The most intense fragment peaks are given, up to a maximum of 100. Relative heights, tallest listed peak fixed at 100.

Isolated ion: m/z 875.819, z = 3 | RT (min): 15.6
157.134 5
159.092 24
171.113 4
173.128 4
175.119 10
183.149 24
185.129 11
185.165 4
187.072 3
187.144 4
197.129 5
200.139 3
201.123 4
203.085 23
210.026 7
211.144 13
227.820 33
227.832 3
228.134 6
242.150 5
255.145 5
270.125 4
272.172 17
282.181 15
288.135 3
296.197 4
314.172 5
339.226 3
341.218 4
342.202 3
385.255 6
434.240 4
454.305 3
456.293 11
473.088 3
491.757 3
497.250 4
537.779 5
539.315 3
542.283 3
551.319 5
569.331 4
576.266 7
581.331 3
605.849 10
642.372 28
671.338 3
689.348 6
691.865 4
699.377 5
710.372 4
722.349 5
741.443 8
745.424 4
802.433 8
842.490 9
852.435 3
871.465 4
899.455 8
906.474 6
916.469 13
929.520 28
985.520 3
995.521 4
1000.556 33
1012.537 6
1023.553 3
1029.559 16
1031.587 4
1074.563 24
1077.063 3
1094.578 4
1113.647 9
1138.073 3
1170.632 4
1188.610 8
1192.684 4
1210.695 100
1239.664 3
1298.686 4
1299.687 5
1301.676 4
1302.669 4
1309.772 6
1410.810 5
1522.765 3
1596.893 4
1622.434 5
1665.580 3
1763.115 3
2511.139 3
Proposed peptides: {"LAEFDLLNIWTVPIASTVWAIPR": "99%"}
Modifications: none | Formula: C126H193N29O32 | Observed mass: 2624.435 Da | Order not fixed by the main ion series: L1-A2, F4-D5
Annotated peaks: 157.134 = a2 | 159.092 = W immonium | 173.128 = internal TV-CO | 175.119 = y1 | 183.149 = internal PI-CO | 185.129 = b2 | 197.129 = internal VP | 200.139 = internal LN-CO | 201.123 = internal TV | 211.144 = internal PI | 228.134 = internal LN | 255.145 = y2-NH3 | 270.125 = internal WT-H2O | 272.172 = y2 | 282.181 = internal PIA | 288.135 = internal WT | 314.172 = b3 | 341.218 = internal LLN | 342.202 = internal DLL | 385.255 = y3 | 454.305 = internal LLNI | 456.293 = y4 | 569.331 = internal PIASTV | 576.266 = b5 | 605.849 = y11²⁺ | 642.372 = y5 | 671.338 = b6-H2O | 689.348 = b6 | 741.443 = y6 | 802.433 = b7 | 842.490 = y7 | 899.455 = b8-NH3 | 916.469 = b8 | 929.520 = y8 | 1000.556 = y9 | 1012.537 = b9-NH3 | 1029.559 = b9 | 1113.647 = y10 | 1192.684 = y11-H2O | 1210.695 = y11 | 1298.686 = b11-H2O | 1299.687 = b11-H2O M+1 | 1309.772 = y12 | 1410.810 = y13 | 1596.893 = y14

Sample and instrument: Recorded for this sample: material: bacterial colonies isolated from retail chicken meat; medium: selective agar, microaerobic, 37 °C; extract: whole-cell lysate, in-gel trypsin digest. Digestion was done with trypsin. Data acquired on Orbitrap Exploris 240.